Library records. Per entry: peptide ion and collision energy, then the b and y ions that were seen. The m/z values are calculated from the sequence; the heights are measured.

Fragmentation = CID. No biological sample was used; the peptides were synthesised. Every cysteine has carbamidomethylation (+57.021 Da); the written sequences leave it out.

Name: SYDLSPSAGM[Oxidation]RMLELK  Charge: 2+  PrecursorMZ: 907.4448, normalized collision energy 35
```
#1 260.20:5 <y2>
#2 366.13:19 <b3>
#3 389.24:3 <y3>
#4 479.21:5 <b4>
#5 497.26:1 <y8²⁺>
#6 502.32:5 <y4>
#7 566.25:11 <b5>
#8 576.30:1 <y10²⁺>
#9 591.27:1 <b11²⁺>
#10 624.83:25 <y11²⁺>
#11 633.36:2 <y5>
#12 656.79:1 <b12²⁺>
#13 663.30:2 <b6>
#14 668.34:21 <y12²⁺>
#15 713.33:2 <b13²⁺>
#16 724.88:100 <y13²⁺>
#17 777.85:10 <b14²⁺>
#18 782.40:24 <y14²⁺>
#19 789.47:3 <y6>
#20 821.37:4 <b8>
#21 834.39:13 <b15²⁺>
#22 863.93:8 <y15²⁺>
#23 878.39:5 <b9>
#24 936.50:3 <y7>
#25 993.52:15 <y8>
#26 1025.42:2 <b10>
#27 1064.56:8 <y9>
#28 1151.59:6 <y10>
#29 1181.53:2 <b11>
#30 1248.64:70 <y11>
#31 1312.57:3 <b12>
#32 1335.68:20 <y12>
#33 1425.65:9 <b13>
#34 1448.76:2 <y13>
#35 1554.69:40 <b14>
#36 1563.79:1 <y14>
#37 1667.78:15 <b15>
```

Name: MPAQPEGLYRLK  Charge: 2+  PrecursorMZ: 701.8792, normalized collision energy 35
```
#1 229.10:2 <b2>
#2 260.20:1 <y2>
#3 300.14:6 <b3>
#4 375.24:1 <y6²⁺>
#5 416.30:2 <y3>
#6 428.20:18 <b4>
#7 488.28:7 <y8²⁺>
#8 525.25:2 <b5>
#9 552.31:6 <y9²⁺>
#10 572.28:6 <b10²⁺>
#11 579.36:7 <y4>
#12 587.83:11 <y10²⁺>
#13 628.83:11 <b11²⁺>
#14 636.36:25 <y11²⁺>
#15 654.29:5 <b6>
#16 692.45:45 <y5>
#17 711.31:1 <b7>
#18 749.47:12 <y6>
#19 824.40:2 <b8>
#20 878.51:3 <y7>
#21 975.56:100 <y8>
#22 987.46:2 <b9>
#23 1103.62:7 <y9>
#24 1143.56:4 <b10>
#25 1174.66:7 <y10>
#26 1256.65:4 <b11>
#27 1271.71:2 <y11>
```

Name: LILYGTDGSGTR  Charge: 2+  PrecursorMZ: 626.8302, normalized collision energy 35
```
#1 227.18:51 <b2>
#2 276.17:3 <y2>
#3 296.64:2 <y6²⁺>
#4 333.19:11 <y3>
#5 340.26:49 <b3>
#6 347.16:1 <y7²⁺>
#7 420.22:7 <y4>
#8 457.20:5 <y9²⁺>
#9 477.24:30 <y5>
#10 503.32:35 <b4>
#11 560.34:11 <b5>
#12 592.27:20 <y6>
#13 661.39:5 <b6>
#14 693.32:24 <y7>
#15 750.34:100 <y8>
#16 776.42:8 <b7>
#17 833.44:3 <b8>
#18 913.40:69 <y9>
#19 920.47:3 <b9>
#20 977.49:1 <b10>
#21 1026.49:44 <y10>
#22 1078.54:1 <b11>
#23 1139.57:1 <y11>
```

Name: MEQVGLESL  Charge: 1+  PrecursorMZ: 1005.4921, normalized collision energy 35
```
#1 348.18:1 <y3>
#2 389.15:9 <b3>
#3 461.26:1 <y4>
#4 488.22:14 <b4>
#5 518.28:5 <y5>
#6 545.24:8 <b5>
#7 617.35:23 <y6>
#8 658.32:41 <b6>
#9 745.41:23 <y7>
#10 787.37:100 <b7>
#11 874.40:62 <b8>
#12 874.45:62 <y8>
```

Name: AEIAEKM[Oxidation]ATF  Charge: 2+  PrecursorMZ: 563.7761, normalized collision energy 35
```
#1 166.09:17 <y1>
#2 201.09:27 <b2>
#3 267.13:49 <y2>
#4 307.15:1 <y5²⁺>
#5 314.17:36 <b3>
#6 338.17:5 <y3>
#7 385.21:19 <b4>
#8 395.19:2 <b7²⁺>
#9 430.71:8 <b8²⁺>
#10 463.74:81 <y8²⁺>
#11 481.24:100 <b9²⁺>
#12 485.21:4 <y4>
#13 514.25:30 <b5>
#14 528.26:6 <y9²⁺>
#15 613.30:41 <y5>
#16 642.35:4 <b6>
#17 742.34:48 <y6>
#18 789.38:11 <b7>
#19 813.38:83 <y7>
#20 860.42:77 <b8>
#21 926.47:34 <y8>
#22 961.47:69 <b9>
#23 1055.51:1 <y9>
```

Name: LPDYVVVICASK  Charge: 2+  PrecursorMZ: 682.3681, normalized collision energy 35
```
#1 211.14:2 <b2>
#2 234.14:3 <y2>
#3 305.18:5 <y3>
#4 326.17:9 <b3>
#5 339.19:1 <y6²⁺>
#6 438.25:1 <y8²⁺>
#7 465.21:30 <y4>
#8 489.23:12 <b4>
#9 577.30:1 <y10²⁺>
#10 578.30:31 <y5>
#11 588.30:25 <b5>
#12 625.83:73 <y11²⁺>
#13 677.37:11 <y6>
#14 687.37:4 <b6>
#15 776.43:100 <y7>
#16 786.44:16 <b7>
#17 875.50:51 <y8>
#18 899.52:7 <b8>
#19 1038.57:20 <y9>
#20 1059.55:2 <b9>
#21 1130.59:2 <b10>
#22 1153.59:25 <y10>
#23 1217.62:1 <b11>
#24 1250.64:5 <y11>
```

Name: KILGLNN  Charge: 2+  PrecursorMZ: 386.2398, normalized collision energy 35
```
#1 133.06:19 <y1>
#2 242.19:22 <b2>
#3 247.10:70 <y2>
#4 263.19:1 <b5²⁺>
#5 320.21:10 <b6²⁺>
#6 355.27:100 <b3>
#7 360.19:9 <y3>
#8 412.29:7 <b4>
#9 417.21:70 <y4>
#10 525.38:98 <b5>
#11 530.29:42 <y5>
#12 639.42:50 <b6>
#13 643.38:1 <y6>
```

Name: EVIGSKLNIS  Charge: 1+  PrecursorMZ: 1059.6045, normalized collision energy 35
```
#1 333.18:1 <y3>
#2 342.20:1 <b3>
#3 399.22:1 <b4>
#4 446.26:1 <y4>
#5 486.26:3 <b5>
#6 574.36:7 <y5>
#7 614.35:10 <b6>
#8 661.39:3 <y6>
#9 718.41:17 <y7>
#10 727.43:34 <b7>
#11 831.49:17 <y8>
#12 841.48:26 <b8>
#13 930.56:4 <y9>
#14 954.56:100 <b9>
```